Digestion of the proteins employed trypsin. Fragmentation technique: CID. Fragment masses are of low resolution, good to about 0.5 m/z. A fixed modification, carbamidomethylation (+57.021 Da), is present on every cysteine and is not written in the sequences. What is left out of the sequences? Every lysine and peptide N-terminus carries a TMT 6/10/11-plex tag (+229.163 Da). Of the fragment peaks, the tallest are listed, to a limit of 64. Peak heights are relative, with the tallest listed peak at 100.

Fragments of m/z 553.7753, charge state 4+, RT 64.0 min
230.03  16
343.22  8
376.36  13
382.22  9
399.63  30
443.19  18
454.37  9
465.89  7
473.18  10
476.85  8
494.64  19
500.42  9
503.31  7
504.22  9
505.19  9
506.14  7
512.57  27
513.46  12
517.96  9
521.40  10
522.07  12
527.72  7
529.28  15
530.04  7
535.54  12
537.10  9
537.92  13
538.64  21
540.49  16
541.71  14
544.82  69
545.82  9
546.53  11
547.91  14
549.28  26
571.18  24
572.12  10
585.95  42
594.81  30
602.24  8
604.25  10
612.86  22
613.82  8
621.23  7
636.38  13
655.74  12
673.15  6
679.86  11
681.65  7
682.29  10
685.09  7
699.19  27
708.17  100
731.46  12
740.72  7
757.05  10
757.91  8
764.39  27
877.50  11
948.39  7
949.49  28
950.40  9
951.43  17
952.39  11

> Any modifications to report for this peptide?
No modifications to list.

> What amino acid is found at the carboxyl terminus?
That is arginine (R).

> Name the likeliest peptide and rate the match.
DQFGSSHSLPEVQQHMR
Confidence: almost certain
Other candidates: nothing close

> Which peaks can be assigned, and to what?
y3 443.19
y4 571.18
y5 699.19
y6^2 399.63
y10^2 612.86
y11^2 681.65
b2 473.18
b5 764.39
b7^2 494.64
b9^2 594.81
b11^2 708.17
y5-NH3 682.29
b3-H2O 602.24
b9-H2O^2 585.95
y8^2 or y13^3 512.57
p-H2O^4 549.28
y4 iso1 572.12

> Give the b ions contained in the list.
b2, b5, b7, b9 and b11.

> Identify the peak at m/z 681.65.
The identity of the m/z 681.65 peak is y11^2: the last 11 residues (HSLPEVQQHMR), charge 2+.

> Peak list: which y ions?
y3, y4, y5, y6, y10 and y11.